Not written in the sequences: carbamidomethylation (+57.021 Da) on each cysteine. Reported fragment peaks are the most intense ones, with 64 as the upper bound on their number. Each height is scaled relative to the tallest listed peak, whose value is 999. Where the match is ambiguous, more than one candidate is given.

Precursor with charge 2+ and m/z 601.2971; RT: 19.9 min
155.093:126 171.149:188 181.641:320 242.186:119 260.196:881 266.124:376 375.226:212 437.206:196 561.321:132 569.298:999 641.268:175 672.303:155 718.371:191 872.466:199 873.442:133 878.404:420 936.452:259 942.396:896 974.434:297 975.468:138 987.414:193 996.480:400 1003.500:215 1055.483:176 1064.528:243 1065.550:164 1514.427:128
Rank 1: HQDM[Oxidation]ISVDLK
How sure: 99%
Alternative assignments: nothing close
Formula: C50H84N14O18S | Theoretical neutral mass: 1200.5809 Da | Explained intensity: 61% | Backbone bonds with an ion: 6 of 9 | Protein's organism: Saccharomyces cerevisiae | Precursor neutral mass: 1200.580 Da
Peak annotations: precursor-CH4SO++ at 569.298 | b8 at 942.396 | y2 at 260.196 | b8-CH4SO at 878.404 | b2 at 266.124 | y9 at 1064.528 | y3 at 375.226 | y8-CH4SO at 872.466 | b9 at 1055.483 | b5 at 641.268 | y5 at 561.321 | y2-H2O at 242.186

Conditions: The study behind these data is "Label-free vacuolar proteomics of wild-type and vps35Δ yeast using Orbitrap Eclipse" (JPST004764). This sample is of Saccharomyces cerevisiae origin. Recorded for this sample: strain: BY4741; material: isolated vacuoles; genotype: wild type; time: stationary phase. Digestion of the proteins employed trypsin. Instrument used: Orbitrap Eclipse. Fragmentation used: HCD.